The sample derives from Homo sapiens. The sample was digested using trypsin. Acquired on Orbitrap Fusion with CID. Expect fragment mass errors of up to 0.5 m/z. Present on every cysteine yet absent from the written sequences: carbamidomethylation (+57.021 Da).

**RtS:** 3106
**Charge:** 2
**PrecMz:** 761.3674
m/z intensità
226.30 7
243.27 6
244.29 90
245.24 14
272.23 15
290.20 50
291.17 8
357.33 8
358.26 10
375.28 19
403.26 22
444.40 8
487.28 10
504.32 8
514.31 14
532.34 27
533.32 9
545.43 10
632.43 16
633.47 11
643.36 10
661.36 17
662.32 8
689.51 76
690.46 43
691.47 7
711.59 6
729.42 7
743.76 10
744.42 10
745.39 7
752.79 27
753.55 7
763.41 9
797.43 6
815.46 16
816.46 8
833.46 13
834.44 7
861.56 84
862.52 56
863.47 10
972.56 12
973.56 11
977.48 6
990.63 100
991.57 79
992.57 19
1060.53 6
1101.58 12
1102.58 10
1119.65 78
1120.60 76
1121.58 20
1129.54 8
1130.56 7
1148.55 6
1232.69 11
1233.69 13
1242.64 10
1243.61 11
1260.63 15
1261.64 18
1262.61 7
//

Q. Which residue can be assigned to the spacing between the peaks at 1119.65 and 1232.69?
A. gap=113.04; residue=leucine or isoleucine (L/I); residue mass=113.08

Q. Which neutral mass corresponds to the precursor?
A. Applying (m/z − 1.00728) × 2 yields 1520.720 Da.

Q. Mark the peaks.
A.
y2: 244.29
y3: 357.33
y4: 444.40
y5: 545.43
y6: 632.43
y7: 689.51
y9: 861.56
y10: 990.63
y11: 1119.65
y12: 1232.69
b3: 290.20
b4: 403.26
b5: 532.34
b6: 661.36
b8: 833.46
b10: 977.48
y2-H2O: 226.30
y10-H2O: 972.56
b3-H2O: 272.23
b5-H2O: 514.31
b6-H2O: 643.36
b7-H2O: 744.42
b8-H2O: 815.46
b11-H2O: 1060.53
b12-NH3: 1148.55
b13-H2O: 1260.63
a4: 375.28
a5: 504.32
parent-H2O++: 752.79
b5 13C: 533.32
b6 13C: 662.32
y7 13C: 690.46
b8-H2O 13C: 816.46
b8 13C: 834.44
y9 13C: 862.52
y10 13C: 991.57

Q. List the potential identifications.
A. SSDLEETAGSTSIPK
How sure: 99%
Alternatives: none